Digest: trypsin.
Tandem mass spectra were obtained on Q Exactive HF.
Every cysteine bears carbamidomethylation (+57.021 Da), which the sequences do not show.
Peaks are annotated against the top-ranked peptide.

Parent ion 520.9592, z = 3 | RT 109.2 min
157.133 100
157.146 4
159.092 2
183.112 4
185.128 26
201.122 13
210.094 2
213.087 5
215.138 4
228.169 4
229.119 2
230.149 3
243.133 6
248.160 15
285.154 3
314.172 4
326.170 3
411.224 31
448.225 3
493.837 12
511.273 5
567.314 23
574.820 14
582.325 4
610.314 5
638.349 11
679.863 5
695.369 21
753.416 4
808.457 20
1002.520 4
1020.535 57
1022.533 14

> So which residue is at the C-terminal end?
That is lysine (K).

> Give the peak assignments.
157.13	a2
185.13	b2
201.12	internal EV-CO
213.09	internal PD
215.14	internal LE-CO
228.17	internal VK
229.12	internal EV
230.15	y2-H2O
243.13	internal LE
248.16	y2
285.15	internal GAGV
314.17	b3
326.17	internal PDL
411.22	y3
567.31	y5
574.82	y11++
638.35	y6
679.86	y13-H2O++
695.37	y7
753.42	b7
808.46	y8
1002.52	y10-H2O
1020.54	y10

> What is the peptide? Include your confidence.
ALEVKPDLGAGVYTK
Chance of being right: 0.99

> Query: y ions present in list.
y2, y3, y5, y6, y7, y8, y10 and y11.

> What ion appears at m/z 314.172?
That peak, m/z 314.172, is b3: the first 3 residues (ALE), charge 1+.

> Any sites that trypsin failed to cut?
No.

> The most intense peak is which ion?
At m/z 157.133: a2, corresponding to the first 2 residues (AL), charge 1+, minus CO.